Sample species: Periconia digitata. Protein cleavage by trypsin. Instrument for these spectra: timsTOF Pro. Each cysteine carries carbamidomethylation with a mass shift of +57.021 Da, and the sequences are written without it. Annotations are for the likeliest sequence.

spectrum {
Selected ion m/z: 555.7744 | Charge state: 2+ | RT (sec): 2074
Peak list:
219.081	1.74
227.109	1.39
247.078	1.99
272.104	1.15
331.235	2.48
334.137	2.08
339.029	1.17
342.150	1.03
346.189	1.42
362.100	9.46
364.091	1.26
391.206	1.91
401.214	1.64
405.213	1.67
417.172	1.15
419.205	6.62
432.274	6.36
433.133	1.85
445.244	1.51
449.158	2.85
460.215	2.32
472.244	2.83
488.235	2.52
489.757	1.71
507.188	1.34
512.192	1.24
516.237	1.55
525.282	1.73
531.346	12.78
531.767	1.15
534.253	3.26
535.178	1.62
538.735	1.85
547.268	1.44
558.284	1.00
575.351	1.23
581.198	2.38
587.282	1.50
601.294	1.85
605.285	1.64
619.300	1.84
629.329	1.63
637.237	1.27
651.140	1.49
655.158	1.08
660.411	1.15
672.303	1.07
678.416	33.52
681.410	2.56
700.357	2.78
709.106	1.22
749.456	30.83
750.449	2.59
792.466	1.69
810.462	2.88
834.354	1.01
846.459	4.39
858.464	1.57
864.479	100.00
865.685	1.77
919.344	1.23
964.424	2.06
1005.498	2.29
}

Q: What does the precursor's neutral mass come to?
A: The value is 1109.534 Da, the product of (m/z − 1.00728) and 2.

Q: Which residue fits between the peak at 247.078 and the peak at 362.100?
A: A difference of 115.022 is observed; it matches aspartate (D), residue mass 115.027.

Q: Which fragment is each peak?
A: {"a2": 219.081, "b2": 247.078, "y3": 331.235, "int(DAF)": 334.137, "b3": 362.100, "y4": 432.274, "b4": 433.133, "y9-NH3++": 489.757, "y5": 531.346, "precursor-NH3++": 547.268, "y6-H2O": 660.411, "y6": 678.416, "y7": 749.456, "y8-H2O": 846.459, "y8": 864.479}

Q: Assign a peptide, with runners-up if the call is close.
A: DMDAFVTALK (confident, 99%)

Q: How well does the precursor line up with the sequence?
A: The error is -7.6 ppm relative to the theoretical m/z of 555.7786.

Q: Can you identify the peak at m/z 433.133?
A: At m/z 433.133 the ion is b4, which denotes the first 4 residues (DMDA), charge 1+.

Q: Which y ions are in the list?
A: y3, y4, y5, y6, y7 and y8.